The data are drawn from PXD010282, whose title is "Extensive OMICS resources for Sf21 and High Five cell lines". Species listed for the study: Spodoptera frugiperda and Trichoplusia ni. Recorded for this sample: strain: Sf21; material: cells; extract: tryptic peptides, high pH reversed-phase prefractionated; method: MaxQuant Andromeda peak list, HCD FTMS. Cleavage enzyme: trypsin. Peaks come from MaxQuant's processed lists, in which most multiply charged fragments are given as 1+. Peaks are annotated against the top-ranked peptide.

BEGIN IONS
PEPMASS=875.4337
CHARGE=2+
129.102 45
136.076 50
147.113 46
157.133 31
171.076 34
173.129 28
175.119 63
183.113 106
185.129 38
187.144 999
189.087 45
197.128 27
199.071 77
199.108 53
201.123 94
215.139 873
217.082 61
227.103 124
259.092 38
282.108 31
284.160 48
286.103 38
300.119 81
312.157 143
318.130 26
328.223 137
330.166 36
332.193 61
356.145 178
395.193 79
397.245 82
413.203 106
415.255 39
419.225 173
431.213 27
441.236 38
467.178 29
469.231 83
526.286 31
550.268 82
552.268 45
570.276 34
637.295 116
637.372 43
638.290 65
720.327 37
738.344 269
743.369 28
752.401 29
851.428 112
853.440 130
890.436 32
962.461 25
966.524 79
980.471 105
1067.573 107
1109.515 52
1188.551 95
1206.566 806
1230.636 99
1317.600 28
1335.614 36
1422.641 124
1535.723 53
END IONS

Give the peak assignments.
y1 = 147.113, y3 = 332.193, y4 = 419.225, y5 = 550.268, y6 = 637.295, y7 = 738.344, y8 = 851.428, y9 = 980.471, y10 = 1109.515, y11 = 1206.566, y12 = 1335.614, y13 = 1422.641, y14 = 1535.723, b2 = 215.139, b3 = 328.223, b4 = 415.255, y1-H2O = 129.102, y9-H2O = 962.461, y11-H2O = 1188.551, y12-H2O = 1317.600, b2-H2O = 197.128, b4-H2O = 397.245, b5-H2O = 526.286, a2 = 187.144, internal TS-H2O = 171.076, internal LS-CO = 173.129, internal LS-H2O = 183.113, internal TS = 189.087, internal SE-H2O = 199.071, internal EP-CO = 199.108, internal LS = 201.123, internal SE = 217.082, internal EP = 227.103, internal EE = 259.092, internal LSE-H2O = 312.157, internal LSE = 330.166, internal EPE = 356.145, internal EITS = 431.213, internal PEEI = 469.231, internal PEEIT = 570.276

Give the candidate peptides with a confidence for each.
TILSEPEEITSMSGQK
Probability correct: 99%
Runners-up: none in contention

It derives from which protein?
SFRICE_006707 (SFRICE_006707, A0A2H1VQI7, Spodoptera frugiperda), residues 374 to 389; it is shared, with other genes numbering 2.

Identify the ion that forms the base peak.
m/z 187.144: a2, the first 2 residues (TI), charge 1+, minus CO.

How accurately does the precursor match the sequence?
Using the theoretical m/z of 875.4324, one obtains an error of +1.5 ppm.

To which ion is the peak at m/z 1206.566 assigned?
mz=1206.566; ion=y11; description=the last 11 residues (PEEITSMSGQK), charge 1+